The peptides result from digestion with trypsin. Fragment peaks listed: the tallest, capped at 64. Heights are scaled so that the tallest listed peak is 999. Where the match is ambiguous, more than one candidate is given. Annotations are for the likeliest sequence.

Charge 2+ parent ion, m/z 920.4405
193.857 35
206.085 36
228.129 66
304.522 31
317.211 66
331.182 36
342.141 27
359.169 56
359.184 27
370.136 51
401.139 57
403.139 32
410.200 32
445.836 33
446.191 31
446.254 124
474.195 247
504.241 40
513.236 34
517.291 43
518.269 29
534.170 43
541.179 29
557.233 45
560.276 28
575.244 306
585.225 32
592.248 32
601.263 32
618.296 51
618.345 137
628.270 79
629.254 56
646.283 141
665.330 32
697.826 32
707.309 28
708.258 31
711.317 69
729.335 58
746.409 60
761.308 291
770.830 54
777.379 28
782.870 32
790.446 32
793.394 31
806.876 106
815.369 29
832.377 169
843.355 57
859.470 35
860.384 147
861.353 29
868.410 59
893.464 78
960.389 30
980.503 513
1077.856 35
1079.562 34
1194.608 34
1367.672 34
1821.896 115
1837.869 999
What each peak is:
mz,ion
317.21,y3 +LGK
446.25,y4 +E
517.29,y5 +A
618.35,y6 +T
746.41,y7 +Q
893.46,y8 +F
980.50,y9 +S
1079.56,y10 +V
1194.61,y11 +D
806.88,y15 2+
228.13,b2 +NI
359.17,b3 +M
474.20,b4 +D
575.24,b5 +T
646.28,b6 +A
761.31,b7 +D
860.38,b8 +V
342.14,b3-NH3
557.23,b5-H2O
628.27,b6-H2O
629.25,b6-NH3
843.36,b8-NH3
331.18,a3
832.38,a8
Top hit: NIMDTADVSFQTAELGK
Match probability: 99%
Not ruled out: nothing close
Mods: none
Precursor error: -3.0 ppm
Matched intensity: 54%
Cleavages seen: 13 of 16
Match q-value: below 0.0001
Precursor neutral mass: 1838.866 Da